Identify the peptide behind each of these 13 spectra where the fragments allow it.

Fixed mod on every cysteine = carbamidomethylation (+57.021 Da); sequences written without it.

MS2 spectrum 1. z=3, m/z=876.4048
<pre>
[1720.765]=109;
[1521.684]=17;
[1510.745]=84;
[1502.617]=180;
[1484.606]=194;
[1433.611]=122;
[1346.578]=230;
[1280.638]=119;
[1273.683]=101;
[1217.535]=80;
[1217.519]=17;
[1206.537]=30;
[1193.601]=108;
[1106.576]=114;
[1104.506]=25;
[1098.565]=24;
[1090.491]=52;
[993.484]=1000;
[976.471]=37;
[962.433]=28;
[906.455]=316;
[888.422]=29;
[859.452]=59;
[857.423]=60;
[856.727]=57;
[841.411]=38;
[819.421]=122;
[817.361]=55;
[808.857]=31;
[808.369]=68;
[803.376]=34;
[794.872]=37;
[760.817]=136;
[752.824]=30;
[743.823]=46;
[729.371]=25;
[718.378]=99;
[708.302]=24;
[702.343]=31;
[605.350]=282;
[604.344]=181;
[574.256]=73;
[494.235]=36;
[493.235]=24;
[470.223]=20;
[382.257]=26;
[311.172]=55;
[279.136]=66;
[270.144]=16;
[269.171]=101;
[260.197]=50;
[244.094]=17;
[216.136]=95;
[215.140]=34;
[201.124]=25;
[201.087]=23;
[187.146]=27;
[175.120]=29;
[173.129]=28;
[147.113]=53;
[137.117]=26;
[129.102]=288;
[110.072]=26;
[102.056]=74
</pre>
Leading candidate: SKNEDKGEEEAESSISSTSNEQLK picked at isotope +1 (firm)
Modified residues: none
Species: Gallus gallus
Fragment annotation: 102.056 imm E | 129.102 y1-H2O | 147.113 y1 | 173.129 SI-CO internal | 201.087 EA internal | 201.124 SI internal | 216.136 b2 | 244.094 NE internal | 260.197 y2 | 574.256 b5 | 702.343 b6 | 708.302 b13-H2O^2 | 718.378 y6 | 760.817 b14^2 | 808.369 b15-H2O^2 | 808.857 b15-NH3^2 | 817.361 b15^2 | 819.421 y7 | 888.422 b8 | 906.455 y8 | 976.471 y9-NH3 | 993.484 y9 | 1106.576 y10 | 1193.601 y11 | 1217.535 b11 | 1280.638 y12 | 1346.578 b12 | 1433.611 b13 | 1502.617 b14-H2O | 1720.765 b16

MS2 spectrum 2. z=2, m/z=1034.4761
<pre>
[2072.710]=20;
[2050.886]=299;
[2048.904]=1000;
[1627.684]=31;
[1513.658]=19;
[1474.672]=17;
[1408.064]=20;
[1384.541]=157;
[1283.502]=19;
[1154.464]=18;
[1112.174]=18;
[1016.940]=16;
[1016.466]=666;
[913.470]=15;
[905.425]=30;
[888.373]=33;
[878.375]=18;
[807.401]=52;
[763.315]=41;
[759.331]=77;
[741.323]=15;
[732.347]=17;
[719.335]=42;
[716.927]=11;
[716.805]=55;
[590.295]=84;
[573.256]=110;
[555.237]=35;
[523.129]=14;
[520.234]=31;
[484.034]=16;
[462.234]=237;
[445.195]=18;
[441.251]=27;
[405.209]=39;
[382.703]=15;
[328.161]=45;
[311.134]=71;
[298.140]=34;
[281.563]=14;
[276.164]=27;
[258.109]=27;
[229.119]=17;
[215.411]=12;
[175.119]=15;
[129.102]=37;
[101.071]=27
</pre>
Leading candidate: QAQLNKTEFEDQDDETR picked at isotope +1 (good)
Modified residues: none
Species: Gallus gallus
Fragment annotation: 101.071 a1 | 175.119 y1 | 276.164 y2 | 311.134 b3-NH3 | 328.161 b3 | 405.209 y3 | 441.251 b4 | 520.234 y4 | 763.315 y6 | 913.470 b8 | 1154.464 y9 | 1283.502 y10 | 1384.541 y11

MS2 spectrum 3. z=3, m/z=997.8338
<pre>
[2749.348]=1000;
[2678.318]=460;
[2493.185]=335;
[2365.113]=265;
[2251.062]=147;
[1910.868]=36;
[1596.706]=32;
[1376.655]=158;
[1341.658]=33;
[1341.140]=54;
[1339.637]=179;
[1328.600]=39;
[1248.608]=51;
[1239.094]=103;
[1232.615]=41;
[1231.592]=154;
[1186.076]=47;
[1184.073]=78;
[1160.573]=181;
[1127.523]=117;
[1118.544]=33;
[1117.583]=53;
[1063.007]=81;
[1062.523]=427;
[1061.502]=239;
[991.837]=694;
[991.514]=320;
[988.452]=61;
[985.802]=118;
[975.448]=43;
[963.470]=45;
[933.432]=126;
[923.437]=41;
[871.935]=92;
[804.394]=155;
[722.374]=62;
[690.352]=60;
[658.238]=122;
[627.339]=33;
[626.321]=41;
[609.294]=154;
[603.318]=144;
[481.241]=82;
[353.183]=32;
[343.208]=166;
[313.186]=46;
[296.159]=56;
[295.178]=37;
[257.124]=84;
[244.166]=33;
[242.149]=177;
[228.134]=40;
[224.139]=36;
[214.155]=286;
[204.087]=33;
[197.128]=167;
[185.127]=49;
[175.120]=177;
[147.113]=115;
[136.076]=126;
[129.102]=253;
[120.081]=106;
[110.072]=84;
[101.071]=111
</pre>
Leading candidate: QLAGQQLQGRPAFSNYAVQENSPYPAR picked at isotope +1 (firm)
Modified residues: none
Species: Gallus gallus
Fragment annotation: 101.071 a1 | 120.081 imm F | 136.076 imm Y | 175.120 y1 | 185.127 LA internal | 214.155 a2 | 224.139 b2-H2O | 228.134 VQ internal | 242.149 b2 | 257.124 QQ internal | 295.178 b3-H2O | 296.159 b3-NH3 | 313.186 b3 | 343.208 y3 | 353.183 b4-NH3 | 481.241 b5-NH3 | 603.318 y5 | 609.294 b6-NH3 | 626.321 b6 | 690.352 y6 | 722.374 b7-NH3 | 804.394 y7 | 871.935 b16-NH3^2 | 933.432 y8 | 991.514 precursor-H2O^3 | 991.837 precursor-NH3^3 | 1061.502 y9 | 1062.523 y19^2 | 1160.573 y10 | 1186.076 b22-NH3^2 | 1231.592 y11 | 1339.637 y24^2 | 1376.655 y12-H2O | 1910.868 y17 | 2365.113 y21 | 2493.185 y22 | 2678.318 y24 | 2749.348 y25

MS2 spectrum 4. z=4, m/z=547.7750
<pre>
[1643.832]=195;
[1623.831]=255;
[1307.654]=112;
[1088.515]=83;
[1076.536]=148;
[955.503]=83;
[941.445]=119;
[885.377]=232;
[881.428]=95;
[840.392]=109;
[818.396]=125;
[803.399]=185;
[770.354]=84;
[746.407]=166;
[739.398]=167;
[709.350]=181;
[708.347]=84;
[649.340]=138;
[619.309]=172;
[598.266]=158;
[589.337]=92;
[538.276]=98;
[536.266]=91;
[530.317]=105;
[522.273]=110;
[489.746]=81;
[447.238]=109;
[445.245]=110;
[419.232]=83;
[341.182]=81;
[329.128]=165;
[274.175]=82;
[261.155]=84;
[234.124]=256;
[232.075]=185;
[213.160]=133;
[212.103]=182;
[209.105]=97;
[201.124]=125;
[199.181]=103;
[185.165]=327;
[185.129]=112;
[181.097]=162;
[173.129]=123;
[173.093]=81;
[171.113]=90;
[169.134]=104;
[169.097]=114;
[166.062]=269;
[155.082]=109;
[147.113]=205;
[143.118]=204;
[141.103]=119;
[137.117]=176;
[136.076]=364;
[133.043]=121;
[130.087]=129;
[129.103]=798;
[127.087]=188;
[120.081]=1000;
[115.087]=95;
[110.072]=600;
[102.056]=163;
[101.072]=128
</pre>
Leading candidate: VTDHPVPGPTVFTDASSSTHK[+8.0142] (good)
Modified residues: a heavy SILAC label on K21
Fragment annotation: 110.072 imm H | 120.081 imm F | 137.117 y1-H2O | 173.129 a2 | 201.124 b2 | 274.175 y2-H2O | 445.245 PTVF internal | 649.340 b6 | 708.347 y7-NH3 | 803.399 b8 | 840.392 y8 | 941.445 y9 | 1088.515 y10

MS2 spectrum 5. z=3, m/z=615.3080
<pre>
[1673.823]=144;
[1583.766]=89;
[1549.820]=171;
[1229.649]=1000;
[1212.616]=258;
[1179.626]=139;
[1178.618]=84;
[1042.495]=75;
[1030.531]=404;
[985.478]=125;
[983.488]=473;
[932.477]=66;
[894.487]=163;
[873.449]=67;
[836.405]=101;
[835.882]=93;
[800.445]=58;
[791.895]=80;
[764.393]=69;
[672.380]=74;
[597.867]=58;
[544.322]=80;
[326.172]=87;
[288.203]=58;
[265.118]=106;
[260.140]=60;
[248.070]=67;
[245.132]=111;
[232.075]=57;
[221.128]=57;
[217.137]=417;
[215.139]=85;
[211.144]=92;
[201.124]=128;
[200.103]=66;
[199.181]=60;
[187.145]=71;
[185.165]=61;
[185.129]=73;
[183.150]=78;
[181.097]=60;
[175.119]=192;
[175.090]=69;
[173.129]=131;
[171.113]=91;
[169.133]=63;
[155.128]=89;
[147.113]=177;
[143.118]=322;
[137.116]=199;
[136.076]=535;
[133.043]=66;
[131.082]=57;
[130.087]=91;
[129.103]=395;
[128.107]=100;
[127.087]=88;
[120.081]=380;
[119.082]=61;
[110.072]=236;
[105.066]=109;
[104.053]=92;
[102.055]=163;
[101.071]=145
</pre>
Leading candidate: AMDPLVASEEQQQQLR picked at isotope +1 (fair)
Fragment annotation: 101.071 imm Q | 102.055 imm E | 104.053 imm M | 175.090 a2 | 175.119 y1 | 288.203 y2 | 544.322 y4 | 672.380 y5 | 800.445 y6

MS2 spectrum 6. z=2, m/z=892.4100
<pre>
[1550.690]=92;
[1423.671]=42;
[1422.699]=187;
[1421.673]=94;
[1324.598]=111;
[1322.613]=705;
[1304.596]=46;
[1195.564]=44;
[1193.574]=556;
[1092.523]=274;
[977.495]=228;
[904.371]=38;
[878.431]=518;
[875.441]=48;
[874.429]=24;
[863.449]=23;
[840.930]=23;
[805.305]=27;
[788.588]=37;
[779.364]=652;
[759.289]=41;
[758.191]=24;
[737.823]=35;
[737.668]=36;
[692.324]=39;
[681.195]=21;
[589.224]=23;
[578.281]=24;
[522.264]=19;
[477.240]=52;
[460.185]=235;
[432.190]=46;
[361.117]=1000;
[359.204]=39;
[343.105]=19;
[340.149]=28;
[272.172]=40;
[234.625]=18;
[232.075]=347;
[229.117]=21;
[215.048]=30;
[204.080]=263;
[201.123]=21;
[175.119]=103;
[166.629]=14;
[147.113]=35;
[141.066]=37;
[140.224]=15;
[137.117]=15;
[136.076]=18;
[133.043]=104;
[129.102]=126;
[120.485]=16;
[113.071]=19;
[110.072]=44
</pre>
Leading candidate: CAEVETDVVSNTSGSAR picked at isotope +2 (firm)
Modified residues: only the fixed ones
Species: Gallus gallus
Fragment annotation: 133.043 a1 | 175.119 y1 | 201.123 EV-CO internal | 204.080 a2 | 229.117 EV internal | 232.075 b2 | 343.105 b3-H2O | 361.117 b3 | 432.190 a4 | 460.185 b4 | 477.240 y5 | 578.281 y6 | 589.224 b5 | 692.324 y7 | 779.364 y8 | 805.305 b7 | 878.431 y9 | 904.371 b8 | 977.495 y10 | 1092.523 y11 | 1193.574 y12 | 1304.596 y13-H2O | 1322.613 y13 | 1421.673 y14

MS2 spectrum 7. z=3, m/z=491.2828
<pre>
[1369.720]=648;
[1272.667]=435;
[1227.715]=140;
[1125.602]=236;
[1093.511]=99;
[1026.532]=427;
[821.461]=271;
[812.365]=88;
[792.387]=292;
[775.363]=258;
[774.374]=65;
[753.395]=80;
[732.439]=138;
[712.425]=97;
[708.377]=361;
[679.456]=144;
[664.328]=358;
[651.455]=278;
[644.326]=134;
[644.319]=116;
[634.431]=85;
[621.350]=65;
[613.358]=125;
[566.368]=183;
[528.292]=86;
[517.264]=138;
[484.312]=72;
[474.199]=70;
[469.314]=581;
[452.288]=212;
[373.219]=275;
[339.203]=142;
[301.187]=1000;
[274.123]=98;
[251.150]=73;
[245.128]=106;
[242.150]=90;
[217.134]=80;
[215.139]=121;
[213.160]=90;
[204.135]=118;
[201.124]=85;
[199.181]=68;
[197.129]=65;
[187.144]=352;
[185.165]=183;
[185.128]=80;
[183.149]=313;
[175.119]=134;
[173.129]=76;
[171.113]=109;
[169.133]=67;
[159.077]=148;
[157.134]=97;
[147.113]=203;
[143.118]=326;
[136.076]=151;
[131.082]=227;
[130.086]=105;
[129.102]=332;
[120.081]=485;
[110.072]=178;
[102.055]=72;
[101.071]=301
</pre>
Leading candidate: KVLQPIQFTDPGK picked at isotope +1 (firm)
Modified residues: none
Species: Gallus gallus
Fragment annotation: 101.071 imm Q | 120.081 imm F | 129.102 y1-H2O | 130.086 y1-NH3 | 147.113 y1 | 204.135 y2 | 301.187 y3 | 339.203 LQP internal | 452.288 b4-NH3 | 469.314 b4 | 517.264 y5 | 566.368 b5 | 651.455 a6 | 664.328 y6 | 679.456 b6 | 774.374 y7-H2O | 775.363 y7-NH3 | 792.387 y7

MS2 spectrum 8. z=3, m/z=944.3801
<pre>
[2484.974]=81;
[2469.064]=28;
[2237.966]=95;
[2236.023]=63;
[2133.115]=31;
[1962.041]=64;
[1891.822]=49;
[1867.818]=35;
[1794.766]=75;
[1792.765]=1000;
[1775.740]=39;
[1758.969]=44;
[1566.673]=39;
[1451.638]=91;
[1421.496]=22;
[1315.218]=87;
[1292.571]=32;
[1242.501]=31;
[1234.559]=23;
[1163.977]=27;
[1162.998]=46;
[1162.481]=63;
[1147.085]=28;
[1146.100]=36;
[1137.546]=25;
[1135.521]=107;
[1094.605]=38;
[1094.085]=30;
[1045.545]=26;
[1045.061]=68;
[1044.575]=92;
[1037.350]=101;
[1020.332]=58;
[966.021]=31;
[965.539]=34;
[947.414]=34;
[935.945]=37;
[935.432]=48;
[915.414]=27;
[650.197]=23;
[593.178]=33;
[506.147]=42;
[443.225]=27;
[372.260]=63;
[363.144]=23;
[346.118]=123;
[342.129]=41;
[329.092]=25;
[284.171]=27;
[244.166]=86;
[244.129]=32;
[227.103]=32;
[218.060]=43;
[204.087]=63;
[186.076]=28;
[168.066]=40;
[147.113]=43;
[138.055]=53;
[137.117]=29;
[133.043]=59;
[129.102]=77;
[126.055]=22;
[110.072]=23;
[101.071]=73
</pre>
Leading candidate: CGQCSGCQVPEDCGVCTNCLDKPK picked at isotope +2 (firm)
Modified residues: only the fixed ones
Fragment annotation: 101.071 imm Q | 129.102 y1-H2O | 133.043 a1 | 147.113 y1 | 218.060 b2 | 227.103 PE internal | 244.129 DK internal | 244.166 y2 | 329.092 b3-NH3 | 342.129 PED internal | 346.118 b3 | 372.260 y3 | 506.147 b4 | 593.178 b5 | 650.197 b6 | 1020.332 b9-NH3 | 1037.350 b9 | 1135.521 y9 | 1162.481 y20^2 | 1242.501 y21^2 | 1451.638 y12 | 1566.673 y13 | 1775.740 y15-NH3 | 1792.765 y15 | 1891.822 y16

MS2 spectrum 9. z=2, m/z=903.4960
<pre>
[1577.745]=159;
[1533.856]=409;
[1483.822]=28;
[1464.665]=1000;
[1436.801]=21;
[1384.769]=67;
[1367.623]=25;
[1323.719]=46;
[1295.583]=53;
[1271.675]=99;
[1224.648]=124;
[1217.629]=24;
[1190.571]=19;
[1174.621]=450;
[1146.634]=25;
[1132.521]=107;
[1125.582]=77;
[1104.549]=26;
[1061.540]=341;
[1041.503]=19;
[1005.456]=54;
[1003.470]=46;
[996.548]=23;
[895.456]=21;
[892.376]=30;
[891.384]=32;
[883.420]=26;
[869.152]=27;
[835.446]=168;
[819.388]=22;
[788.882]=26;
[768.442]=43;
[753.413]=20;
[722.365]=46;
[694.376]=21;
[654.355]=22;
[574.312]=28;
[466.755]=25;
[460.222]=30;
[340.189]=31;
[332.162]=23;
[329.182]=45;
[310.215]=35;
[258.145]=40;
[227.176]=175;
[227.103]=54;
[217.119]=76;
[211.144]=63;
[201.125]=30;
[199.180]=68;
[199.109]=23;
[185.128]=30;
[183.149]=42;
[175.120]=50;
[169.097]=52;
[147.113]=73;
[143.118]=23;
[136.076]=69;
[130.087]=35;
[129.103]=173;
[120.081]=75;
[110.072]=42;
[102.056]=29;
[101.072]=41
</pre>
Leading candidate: unknown

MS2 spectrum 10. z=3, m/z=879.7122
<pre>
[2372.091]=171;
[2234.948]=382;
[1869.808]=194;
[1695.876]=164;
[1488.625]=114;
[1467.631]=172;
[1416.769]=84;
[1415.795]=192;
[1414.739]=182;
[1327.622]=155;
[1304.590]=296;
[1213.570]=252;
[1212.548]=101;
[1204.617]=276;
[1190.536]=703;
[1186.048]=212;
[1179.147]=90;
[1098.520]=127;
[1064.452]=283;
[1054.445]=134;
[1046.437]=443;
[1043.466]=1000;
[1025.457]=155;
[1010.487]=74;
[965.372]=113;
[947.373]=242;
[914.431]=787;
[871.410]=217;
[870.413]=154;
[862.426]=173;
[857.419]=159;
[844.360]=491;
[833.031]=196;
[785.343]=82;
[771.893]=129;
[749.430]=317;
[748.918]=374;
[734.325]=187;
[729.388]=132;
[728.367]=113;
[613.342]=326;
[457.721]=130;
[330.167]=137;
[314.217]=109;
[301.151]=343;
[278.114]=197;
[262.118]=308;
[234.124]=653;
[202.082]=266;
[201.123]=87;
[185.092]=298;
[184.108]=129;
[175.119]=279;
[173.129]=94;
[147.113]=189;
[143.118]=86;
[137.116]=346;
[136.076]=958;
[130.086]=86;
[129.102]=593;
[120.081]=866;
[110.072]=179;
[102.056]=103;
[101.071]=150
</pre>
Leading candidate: NFTMDTEMSLYNFEGEDYR[+10.0083]EK[+8.0142] (good)
Modified residues: a heavy SILAC label on R19 and a heavy SILAC label on K21
Species: Gallus gallus
Fragment annotation: 102.056 imm E | 120.081 imm F | 136.076 imm Y | 137.116 y1-H2O | 173.129 SL-CO internal | 201.123 SL internal | 234.124 a2 | 262.118 b2 | 278.114 YN internal | 457.721 y7^2 | 613.342 y4 | 728.367 y5 | 734.325 y11^2 | 857.419 y6 | 914.431 y7 | 1025.457 y8-H2O | 1043.466 y8 | 1190.536 y9 | 1304.590 y10 | 1467.631 y11

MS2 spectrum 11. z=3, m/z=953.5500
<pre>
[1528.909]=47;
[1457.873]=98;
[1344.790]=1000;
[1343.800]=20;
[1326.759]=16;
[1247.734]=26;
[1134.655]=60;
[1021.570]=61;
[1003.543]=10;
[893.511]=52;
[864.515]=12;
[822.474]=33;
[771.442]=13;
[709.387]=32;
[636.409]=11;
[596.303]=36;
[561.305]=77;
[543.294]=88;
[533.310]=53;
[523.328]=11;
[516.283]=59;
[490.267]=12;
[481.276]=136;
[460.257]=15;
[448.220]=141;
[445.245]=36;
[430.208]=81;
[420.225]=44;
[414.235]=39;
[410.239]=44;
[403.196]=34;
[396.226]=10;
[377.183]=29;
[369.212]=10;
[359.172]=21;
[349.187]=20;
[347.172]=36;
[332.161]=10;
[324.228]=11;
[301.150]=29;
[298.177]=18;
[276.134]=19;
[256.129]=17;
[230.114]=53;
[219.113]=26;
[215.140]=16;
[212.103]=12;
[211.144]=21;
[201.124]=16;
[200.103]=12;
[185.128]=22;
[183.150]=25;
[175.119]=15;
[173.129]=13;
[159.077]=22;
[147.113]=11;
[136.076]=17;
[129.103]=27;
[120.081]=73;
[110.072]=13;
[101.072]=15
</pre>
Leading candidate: TQFLLFFLTAAYLMAGSLLLLQRAR picked at isotope +1 (tentative)
Fragment annotation: 101.072 imm Q | 120.081 imm F | 136.076 imm Y | 175.119 y1 | 212.103 b2-H2O | 230.114 b2 | 349.187 a3 | 359.172 b3-H2O | 377.183 b3 | 490.267 b4

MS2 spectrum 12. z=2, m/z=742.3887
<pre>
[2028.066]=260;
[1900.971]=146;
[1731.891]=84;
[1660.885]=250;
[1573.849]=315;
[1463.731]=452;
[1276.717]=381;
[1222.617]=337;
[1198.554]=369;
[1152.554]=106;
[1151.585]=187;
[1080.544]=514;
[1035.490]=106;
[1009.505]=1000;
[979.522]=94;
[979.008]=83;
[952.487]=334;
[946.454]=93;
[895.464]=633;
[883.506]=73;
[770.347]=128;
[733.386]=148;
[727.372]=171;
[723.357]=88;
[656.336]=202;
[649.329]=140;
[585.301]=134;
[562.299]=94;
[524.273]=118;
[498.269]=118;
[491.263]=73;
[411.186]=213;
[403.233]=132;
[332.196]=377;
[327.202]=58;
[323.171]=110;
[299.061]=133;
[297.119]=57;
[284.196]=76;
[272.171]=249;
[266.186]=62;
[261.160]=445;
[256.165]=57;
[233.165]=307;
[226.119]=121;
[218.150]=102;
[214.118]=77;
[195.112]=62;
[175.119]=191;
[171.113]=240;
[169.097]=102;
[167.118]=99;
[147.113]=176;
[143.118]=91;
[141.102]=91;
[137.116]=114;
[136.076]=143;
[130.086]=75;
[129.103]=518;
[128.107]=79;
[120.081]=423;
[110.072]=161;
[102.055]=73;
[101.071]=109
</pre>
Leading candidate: FLAAAGGPAAASPEPR picked at isotope +1 (firm)
Modified residues: none
Species: Gallus gallus
Fragment annotation: 102.055 imm E | 120.081 imm F | 141.102 PA-CO internal | 169.097 PA internal | 175.119 y1 | 214.118 AAA internal | 226.119 GPA internal | 233.165 a2 | 256.165 LAA internal | 261.160 b2 | 272.171 y2 | 327.202 LAAA internal | 332.196 b3 | 403.233 b4 | 411.186 SPEP internal | 498.269 y4 | 585.301 y5 | 656.336 y6 | 727.372 y7 | 895.464 y9 | 952.487 y10 | 1009.505 y11 | 1080.544 y12 | 1151.585 y13 | 1222.617 y14

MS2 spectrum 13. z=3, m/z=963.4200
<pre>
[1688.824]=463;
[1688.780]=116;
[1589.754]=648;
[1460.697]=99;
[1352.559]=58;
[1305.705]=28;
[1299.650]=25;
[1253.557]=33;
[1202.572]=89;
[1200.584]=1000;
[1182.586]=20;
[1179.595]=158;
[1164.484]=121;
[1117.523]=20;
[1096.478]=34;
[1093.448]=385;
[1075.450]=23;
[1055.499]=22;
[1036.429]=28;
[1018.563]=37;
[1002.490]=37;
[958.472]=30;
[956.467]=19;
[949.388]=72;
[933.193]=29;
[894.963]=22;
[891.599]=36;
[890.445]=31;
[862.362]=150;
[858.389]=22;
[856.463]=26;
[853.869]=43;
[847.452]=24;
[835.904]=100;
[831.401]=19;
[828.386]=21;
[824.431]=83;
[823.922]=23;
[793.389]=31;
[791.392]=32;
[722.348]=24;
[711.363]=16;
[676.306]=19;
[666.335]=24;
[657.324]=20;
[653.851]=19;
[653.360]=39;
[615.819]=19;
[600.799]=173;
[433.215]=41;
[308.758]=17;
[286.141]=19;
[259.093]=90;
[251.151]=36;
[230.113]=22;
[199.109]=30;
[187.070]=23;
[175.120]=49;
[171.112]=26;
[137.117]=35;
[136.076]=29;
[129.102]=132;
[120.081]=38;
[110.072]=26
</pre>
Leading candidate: EKAEFSVVAGEEEESTAGSSGENEGNSR picked at isotope +2 (good)
Modified residues: none
Fragment annotation: 120.081 imm F | 175.120 y1 | 230.113 TAG internal | 433.215 y4 | 676.306 y6 | 791.392 b7 | 862.362 y8 | 949.388 y9 | 1036.429 y10 | 1075.450 y11-H2O | 1093.448 y11 | 1164.484 y12 | 1352.559 y14

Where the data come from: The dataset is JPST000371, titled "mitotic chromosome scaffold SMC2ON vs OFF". Taxonomy: Gallus gallus. Mitotic chromosome scaffolds isolated from SILAC-labelled cells with SMC2 on or off, mixed, digested and analysed by LC-MS/MS with HCD on an LTQ Orbitrap Velos. Enzymatic digestion was performed using trypsin. Analysis was carried out on LTQ Orbitrap Velos.